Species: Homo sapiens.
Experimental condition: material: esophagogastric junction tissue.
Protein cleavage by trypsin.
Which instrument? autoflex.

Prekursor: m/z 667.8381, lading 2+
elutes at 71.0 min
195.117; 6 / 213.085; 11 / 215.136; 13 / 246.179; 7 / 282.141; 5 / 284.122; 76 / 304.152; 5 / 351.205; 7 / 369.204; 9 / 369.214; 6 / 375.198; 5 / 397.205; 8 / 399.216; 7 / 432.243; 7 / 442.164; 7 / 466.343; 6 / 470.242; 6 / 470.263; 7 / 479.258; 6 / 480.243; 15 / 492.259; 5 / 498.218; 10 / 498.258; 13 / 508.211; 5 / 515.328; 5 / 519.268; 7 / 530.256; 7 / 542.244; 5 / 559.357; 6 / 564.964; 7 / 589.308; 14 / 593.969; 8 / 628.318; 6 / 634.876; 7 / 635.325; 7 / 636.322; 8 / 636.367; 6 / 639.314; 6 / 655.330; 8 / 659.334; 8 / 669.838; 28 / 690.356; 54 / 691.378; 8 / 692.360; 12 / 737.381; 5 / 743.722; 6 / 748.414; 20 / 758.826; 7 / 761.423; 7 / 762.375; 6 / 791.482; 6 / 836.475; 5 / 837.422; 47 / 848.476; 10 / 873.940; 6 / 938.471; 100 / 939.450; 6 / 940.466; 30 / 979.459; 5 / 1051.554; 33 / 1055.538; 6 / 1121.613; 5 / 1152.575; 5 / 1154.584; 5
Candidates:
1. [Delta:H(2)C(2)]-EGAITFTWVER | 0.90
Mods: an acetaldehyde adduct on the N-terminus
Calculated mass: 1333.6667 Da
Precursor mass error: -3.7 ppm
Share of listed intensity explained: 48%
Bond coverage: 6 of 10
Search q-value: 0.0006
From protein: Signal transducer and activator of transcription 1-alpha/beta (STAT1, P42224)
Position in protein: 609-619
Protein's organism: Homo sapiens
Precursor neutral mass: 1333.662 Da
Labelled peaks:
213.085  b2+
284.122  b3+
369.214  a4+
397.205  b4+
480.243  b5-H2O+
498.258  b5+
589.308  y4+
690.356  y5+
837.422  y6+
938.471  y7+
1051.554  y8+